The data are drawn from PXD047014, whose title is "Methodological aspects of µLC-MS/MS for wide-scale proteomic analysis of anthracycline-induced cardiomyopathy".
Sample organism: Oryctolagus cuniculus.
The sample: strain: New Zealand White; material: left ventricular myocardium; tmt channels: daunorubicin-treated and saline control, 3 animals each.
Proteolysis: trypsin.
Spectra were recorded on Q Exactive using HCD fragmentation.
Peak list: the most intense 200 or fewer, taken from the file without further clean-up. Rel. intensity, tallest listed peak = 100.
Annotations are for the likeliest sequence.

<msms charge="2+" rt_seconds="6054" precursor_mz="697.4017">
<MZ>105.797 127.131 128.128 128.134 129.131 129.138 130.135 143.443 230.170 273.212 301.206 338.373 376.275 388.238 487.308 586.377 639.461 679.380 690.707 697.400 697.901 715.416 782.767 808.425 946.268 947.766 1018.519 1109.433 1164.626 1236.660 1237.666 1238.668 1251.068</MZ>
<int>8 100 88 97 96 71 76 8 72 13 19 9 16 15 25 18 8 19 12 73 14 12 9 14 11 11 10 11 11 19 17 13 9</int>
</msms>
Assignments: 376.275 -> y1+ +K[+229.1629] | 679.380 -> y4+ +SSE | 808.425 -> y5+ +E | 301.206 -> b1+ +[+229.1629]-A | 388.238 -> b2+ +S | 487.308 -> b3+ +V | 586.377 -> b4+ +V | 715.416 -> b5+ +E | 1018.519 -> b8+ +SSE | 273.212 -> a1+ | 697.400 -> prec++ | 230.170 -> cleaved tag | 127.131 -> reporter ion | 128.128 -> reporter ion | 128.134 -> reporter ion | 129.131 -> reporter ion | 129.138 -> reporter ion | 130.135 -> reporter ion | 697.901 -> prec++ iso1
Assignment: [+229.1629]-ASVVESSEK[+229.1629] (0.99)
Elemental formula: C54[13C]8H106N12[15N]2O21; Theoretical neutral mass: 1392.7866 Da; Share of listed intensity explained: 85%; Bonds covered: 6 of 8; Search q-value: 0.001; Measured neutral mass: 1392.789 Da; Residues whose order the peaks leave open: S6-E8